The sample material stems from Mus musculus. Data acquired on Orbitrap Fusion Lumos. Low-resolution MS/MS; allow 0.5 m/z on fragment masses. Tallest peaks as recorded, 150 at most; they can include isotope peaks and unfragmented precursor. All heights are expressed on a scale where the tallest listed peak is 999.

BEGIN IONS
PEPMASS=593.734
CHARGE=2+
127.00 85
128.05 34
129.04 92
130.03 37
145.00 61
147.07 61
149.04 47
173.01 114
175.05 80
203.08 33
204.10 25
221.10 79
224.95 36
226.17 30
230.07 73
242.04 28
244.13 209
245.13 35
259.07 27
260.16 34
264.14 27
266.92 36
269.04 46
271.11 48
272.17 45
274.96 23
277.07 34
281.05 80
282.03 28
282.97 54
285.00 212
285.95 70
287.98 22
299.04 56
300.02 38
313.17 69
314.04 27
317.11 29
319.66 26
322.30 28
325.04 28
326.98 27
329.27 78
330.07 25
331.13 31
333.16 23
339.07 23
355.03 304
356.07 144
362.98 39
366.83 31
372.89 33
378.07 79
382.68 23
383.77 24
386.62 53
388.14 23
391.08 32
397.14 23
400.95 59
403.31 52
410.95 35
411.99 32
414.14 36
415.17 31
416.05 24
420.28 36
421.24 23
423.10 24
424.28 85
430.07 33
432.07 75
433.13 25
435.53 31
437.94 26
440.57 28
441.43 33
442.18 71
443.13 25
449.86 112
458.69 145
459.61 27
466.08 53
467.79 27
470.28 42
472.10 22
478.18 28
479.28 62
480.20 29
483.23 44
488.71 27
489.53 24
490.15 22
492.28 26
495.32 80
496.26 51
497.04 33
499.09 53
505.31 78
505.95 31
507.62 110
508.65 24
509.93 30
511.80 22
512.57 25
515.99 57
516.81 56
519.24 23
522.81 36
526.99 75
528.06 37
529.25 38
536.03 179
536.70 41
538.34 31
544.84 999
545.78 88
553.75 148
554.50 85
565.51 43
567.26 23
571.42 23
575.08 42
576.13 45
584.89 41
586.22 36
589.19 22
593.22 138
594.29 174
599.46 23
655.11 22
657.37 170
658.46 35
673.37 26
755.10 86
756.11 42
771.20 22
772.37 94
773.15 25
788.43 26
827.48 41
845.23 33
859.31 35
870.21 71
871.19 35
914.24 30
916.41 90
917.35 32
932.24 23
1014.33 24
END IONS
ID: GDGSDSKES[Phospho]PK (high) / GDGSDS[Phospho]KESPK (very low)
Formula: C43H72N13O24P
Bonds covered: 6 of 10
Protein: La-related protein 1 (Larp1, Q6ZQ58)
Taxon: Mus musculus
Fragment annotation (top candidate): 147.07 y1 +K, 244.13 y2 +P, 755.10 y6, 507.62 y9++ +GSD, 173.01 b2 +GD, 230.07 b3 +G, 317.11 b4 +S, 432.07 b5 +D, 129.04 y1-H2O, 313.17 y3-H3PO4, 442.18 y4-H3PO4, 657.37 y6-H3PO4, 772.37 y7-H3PO4, 859.31 y8-H3PO4, 916.41 y9-H3PO4, 458.69 y9-H3PO4++, 299.04 b4-H2O, 414.14 b5-H2O, 845.23 b9-H3PO4, 145.00 a2, 544.84 precursor-H3PO4++, 433.13 b5 iso1, 443.13 y4-H3PO4 iso1, 658.46 y6-H3PO4 iso1, 756.11 y6 iso1, 917.35 y9-H3PO4 iso1